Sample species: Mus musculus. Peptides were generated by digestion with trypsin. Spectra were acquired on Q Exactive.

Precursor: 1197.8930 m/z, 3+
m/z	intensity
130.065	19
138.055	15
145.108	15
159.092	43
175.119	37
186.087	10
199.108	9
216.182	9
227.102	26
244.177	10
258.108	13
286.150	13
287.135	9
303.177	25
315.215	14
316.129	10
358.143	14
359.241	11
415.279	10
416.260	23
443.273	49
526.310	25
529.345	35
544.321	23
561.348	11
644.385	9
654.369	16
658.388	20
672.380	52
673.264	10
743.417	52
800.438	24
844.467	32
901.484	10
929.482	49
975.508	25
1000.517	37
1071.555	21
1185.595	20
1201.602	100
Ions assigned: 1201.602 -> y9 | 743.417 -> b6 | 672.380 -> b5 | 443.273 -> b3 | 929.482 -> b8 | 159.092 -> imm W | 175.119 -> y1 | 1000.517 -> b9 | 529.345 -> y4 | 844.467 -> y6 | 227.102 -> internal-PE | 303.177 -> y2 | 975.508 -> y7 | 526.310 -> b4-H2O | 800.438 -> b7 | 416.260 -> y3 | 544.321 -> b4 | 1071.555 -> b10 | 658.388 -> y5 | 1185.595 -> b12 | 654.369 -> b5-H2O | 145.108 -> cleaved tag | 315.215 -> b2 | 358.143 -> internal-PEM | 258.108 -> internal-QE | 286.150 -> y2-NH3 | 244.177 -> b1 | 415.279 -> a3 | 186.087 -> internal-GQ | 316.129 -> internal-WE | 673.264 -> internal-PEMWE | 901.484 -> a8 | 199.108 -> internal-PE-CO | 287.135 -> internal-TGQ | 644.385 -> a5 | 216.182 -> a1
Best match: (itraq4)-VAQTQAGEAAGGWTGQESLSDSDPEMWELLQR
Match confidence: near certain, 99%
Modifications: an iTRAQ 4-plex tag on the N-terminus | Calculated mass: 3590.6705 Da | Share of listed intensity explained: 94% | Bonds covered: 19 of 31 | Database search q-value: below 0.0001 | Order taken from the database: W13-D23, P24-E25